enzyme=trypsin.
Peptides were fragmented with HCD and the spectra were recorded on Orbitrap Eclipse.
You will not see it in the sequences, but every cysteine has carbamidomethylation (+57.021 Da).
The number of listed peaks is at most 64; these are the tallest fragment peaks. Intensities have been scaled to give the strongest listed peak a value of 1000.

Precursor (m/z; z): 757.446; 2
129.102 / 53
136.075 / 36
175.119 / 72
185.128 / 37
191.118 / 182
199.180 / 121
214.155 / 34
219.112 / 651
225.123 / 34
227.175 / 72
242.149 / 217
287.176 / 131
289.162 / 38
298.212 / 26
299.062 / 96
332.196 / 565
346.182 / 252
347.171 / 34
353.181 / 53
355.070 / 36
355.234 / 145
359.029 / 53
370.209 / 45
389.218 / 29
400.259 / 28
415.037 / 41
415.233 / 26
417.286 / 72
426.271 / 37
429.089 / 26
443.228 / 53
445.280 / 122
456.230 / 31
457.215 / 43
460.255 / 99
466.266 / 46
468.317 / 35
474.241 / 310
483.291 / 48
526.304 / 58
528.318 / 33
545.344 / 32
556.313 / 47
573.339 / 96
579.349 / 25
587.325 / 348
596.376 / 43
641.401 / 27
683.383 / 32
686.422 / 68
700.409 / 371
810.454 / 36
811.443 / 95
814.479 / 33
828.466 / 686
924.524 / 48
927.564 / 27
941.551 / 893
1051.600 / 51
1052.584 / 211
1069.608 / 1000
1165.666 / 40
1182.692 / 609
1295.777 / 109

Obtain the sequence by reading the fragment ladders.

Precursor neutral mass is 1512.877 Da (m/z 757.446, charge state 2+).

y ladder as read from the C-terminus, with water plus a proton (19.018) as the base:
y1 175.119: +156.101 = R
y2 289.162: +114.043 = N
y3 346.182: +57.020 = G
y4 474.241: +128.059 = Q
y5 587.325: +113.084 = L/I
y6 700.409: +113.084 = L/I
y7 828.466: +128.057 = Q
y8 941.551: +113.085 = L/I
y9 1069.608: +128.057 = Q
y10 1182.692: +113.084 = L/I
y11 1295.777: +113.085 = L/I
From the end of the y ladder to the whole peptide (MH+): 218.11 = a mass that would fit A + F

b series, N-terminal residue first, counted from a proton (1.007):
b2 219.112: +218.105 = a mass that would fit A + F
b3 332.196: +113.084 = L/I
b4 445.280: +113.084 = L/I
b5 573.339: +128.059 = Q
b6 686.422: +113.083 = L/I
b7 814.479: +128.057 = Q
b8 927.564: +113.085 = L/I

These steps get as far as {218.105}LLQLQLLQGNR, leaving the gaps open. L = Leu or Ile.

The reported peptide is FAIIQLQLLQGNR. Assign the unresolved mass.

Gap 218.105 -> FA (218.106)
Whole peptide: calculated 1512.878 Da, measured 1512.877.

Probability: 99%
Interpreted peaks: y9+ = 1069.608 | y8+ = 941.551 | y7+ = 828.466 | b2+ = 219.112 | y10+ = 1182.692 | b3+ = 332.196 | y6+ = 700.409 | y5+ = 587.325 | y4+ = 474.241 | y3+ = 346.182 | int. IQ = 242.149 | y9-NH3+ = 1052.584 | a2+ = 191.118 | int. IIQ = 355.234 | b4+ = 445.280 | int. II-CO = 199.180 | y11+ = 1295.777 | b5+ = 573.339 | y7-NH3+ = 811.443 | y1+ = 175.119 | int. II = 227.175 | a4+ = 417.286 | b6+ = 686.422 | int. IQLQ = 483.291 | y8-NH3+ = 924.524 | b5-NH3+ = 556.313 | int. QLQ = 370.209 | y4-NH3+ = 457.215 | y10-NH3+ = 1165.666 | y2+ = 289.162 | int. AIIQ = 426.271 | int. AI = 185.128 | int. IIQL = 468.317 | int. IQ-CO = 214.155 | b7+ = 814.479 | a5+ = 545.344 | y6-NH3+ = 683.383 | y4-H2O+ = 456.230 | b8+ = 927.564 | int. AII = 298.212